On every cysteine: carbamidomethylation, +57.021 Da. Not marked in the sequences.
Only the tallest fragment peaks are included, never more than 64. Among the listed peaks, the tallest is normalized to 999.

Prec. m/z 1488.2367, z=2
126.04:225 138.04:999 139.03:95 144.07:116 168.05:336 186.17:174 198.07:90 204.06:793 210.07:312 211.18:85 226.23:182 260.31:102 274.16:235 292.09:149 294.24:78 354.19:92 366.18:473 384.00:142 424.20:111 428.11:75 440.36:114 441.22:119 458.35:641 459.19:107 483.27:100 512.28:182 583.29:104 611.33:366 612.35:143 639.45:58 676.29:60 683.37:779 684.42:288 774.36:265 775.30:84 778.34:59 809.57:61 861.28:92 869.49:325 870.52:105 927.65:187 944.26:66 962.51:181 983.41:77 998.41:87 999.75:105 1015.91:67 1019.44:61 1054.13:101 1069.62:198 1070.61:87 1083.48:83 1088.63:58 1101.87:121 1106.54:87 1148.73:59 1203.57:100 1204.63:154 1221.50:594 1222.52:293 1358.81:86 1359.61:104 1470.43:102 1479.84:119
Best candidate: KPQSAVYSTGSN(deam)GILLCEAEGEPQPTIK
Chance of being right: 98%
Modifications: deamidation on N12; Elemental formula: C128H207N33O46S; Error: -0.2 ppm; Matched intensity: 53%; Cleavages seen: 16 of 27; Protein: Neural cell adhesion molecule L1-like protein (CHL1, O00533); Position in protein: 336-363; Protein's organism: Homo sapiens; Measured neutral mass: 2974.459 Da
Annotated peaks: a2 at 198.07; b2 at 226.23; y2 at 260.31; b3 at 354.19; b4-NH3 at 424.20; y4-H2O at 440.36; b4 at 441.22; y4 at 458.35; y4 13C at 459.19; b5 at 512.28; a6 at 583.29; b6 at 611.33; b6 13C at 612.35; y6 at 683.37; y6 13C at 684.42; b7 at 774.36; b7 13C at 775.30; b16^2 at 809.57; y8 at 869.49; y8 13C at 870.52; b9 at 962.51; y9 or y19-H2O^2 at 998.41; b10 at 1019.44; b20^2 at 1054.13; y10 at 1069.62; y10 13C at 1070.61; b11-H2O at 1088.63; y21^2 at 1101.87; b11 at 1106.54; b12-H2O at 1203.57; b12-NH3 at 1204.63; b12 at 1221.50; b12 13C at 1222.52; b26^2 or y12 at 1358.81

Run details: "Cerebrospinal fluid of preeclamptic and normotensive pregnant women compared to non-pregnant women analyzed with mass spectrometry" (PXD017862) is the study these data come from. Biological source: Homo sapiens. Experimental condition: material: cerebrospinal fluid. Protease: trypsin. Note that the data were acquired on Orbitrap Fusion Lumos with HCD fragmentation. Fragment masses are of low resolution, good to about 0.5 m/z.